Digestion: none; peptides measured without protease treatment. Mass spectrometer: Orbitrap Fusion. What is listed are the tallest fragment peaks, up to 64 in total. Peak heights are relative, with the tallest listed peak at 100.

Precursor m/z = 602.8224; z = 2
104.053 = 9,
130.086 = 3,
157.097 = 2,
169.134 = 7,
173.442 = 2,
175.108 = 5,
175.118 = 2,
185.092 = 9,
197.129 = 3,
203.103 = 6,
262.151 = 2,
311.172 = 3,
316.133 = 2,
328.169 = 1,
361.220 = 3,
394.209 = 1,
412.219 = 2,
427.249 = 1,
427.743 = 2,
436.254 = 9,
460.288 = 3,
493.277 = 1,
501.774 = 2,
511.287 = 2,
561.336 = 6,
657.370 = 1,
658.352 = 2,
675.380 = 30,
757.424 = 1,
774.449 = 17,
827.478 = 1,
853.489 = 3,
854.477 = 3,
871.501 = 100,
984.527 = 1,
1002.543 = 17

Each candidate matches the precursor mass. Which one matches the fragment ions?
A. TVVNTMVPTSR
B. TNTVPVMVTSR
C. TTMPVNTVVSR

(C)

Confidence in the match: 99%
Annotation: M immonium 104.053, int PV-CO 169.134, a2 175.108, y1 175.118, b2-H2O 185.092, int PV 197.129, b2 203.103, y2 262.151, int PVN 311.172, b3-H2O 316.133, int MPV 328.169, y3 361.220, int PVNT 412.219, y8-H2O²⁺ 427.249, y8-NH3²⁺ 427.743, y8²⁺ 436.254, y4 460.288, y9²⁺ 501.774, int PVNTV 511.287, y5 561.336, y6-H2O 657.370, y6-NH3 658.352, y6 675.380, y7-NH3 757.424, y7 774.449, y8-H2O 853.489, y8-NH3 854.477, y8 871.501, y9-H2O 984.527, y9 1002.543